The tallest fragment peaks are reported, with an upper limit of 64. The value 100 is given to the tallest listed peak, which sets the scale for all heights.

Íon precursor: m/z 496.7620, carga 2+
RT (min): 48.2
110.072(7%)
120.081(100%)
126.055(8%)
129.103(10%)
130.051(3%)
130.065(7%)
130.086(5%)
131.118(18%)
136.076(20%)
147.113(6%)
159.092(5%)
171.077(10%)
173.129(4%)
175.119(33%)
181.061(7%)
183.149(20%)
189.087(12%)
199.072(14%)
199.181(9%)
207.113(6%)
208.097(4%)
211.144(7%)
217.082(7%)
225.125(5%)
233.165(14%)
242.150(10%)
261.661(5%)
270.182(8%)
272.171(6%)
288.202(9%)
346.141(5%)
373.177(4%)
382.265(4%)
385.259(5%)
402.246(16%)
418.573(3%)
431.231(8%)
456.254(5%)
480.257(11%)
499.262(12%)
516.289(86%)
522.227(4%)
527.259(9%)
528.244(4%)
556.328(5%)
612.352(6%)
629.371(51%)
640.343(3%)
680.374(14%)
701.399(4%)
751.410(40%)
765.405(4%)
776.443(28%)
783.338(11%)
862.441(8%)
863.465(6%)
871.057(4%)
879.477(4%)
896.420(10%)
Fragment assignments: y_1 +R 175.12; y_2 +L 288.20; y_3 +N 402.25; y_4 +N 516.29; y_5 +I 629.37; y_6 +F 776.44; y_7 +S 863.47; b_2 +ES 217.08; y_4-17 499.26; y_5-17 612.35; b_2-18 199.07; b_3-18 346.14; a_2 189.09; immonium F 120.08
First choice: ESFINNLR (very strong, 99%)
Elemental formula: C43H69N13O14
Theoretical neutral mass: 991.5087 Da
Error: +0.8 ppm
Explained intensity: 51%
Bond coverage: 7 of 7
Species: Homo sapiens
Specificity: one end was not made by the enzyme
Order not fixed by the main ion series: none

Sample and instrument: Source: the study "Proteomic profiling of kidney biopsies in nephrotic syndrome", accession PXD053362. This sample is of Homo sapiens origin. The sample: material: laser-microdissected kidney biopsy tissue (FFPE); clinical group: idiopathic nephrotic syndrome. The digest was prepared with trypsin. Precursors were fragmented using HCD; instrument: Orbitrap Exploris 480.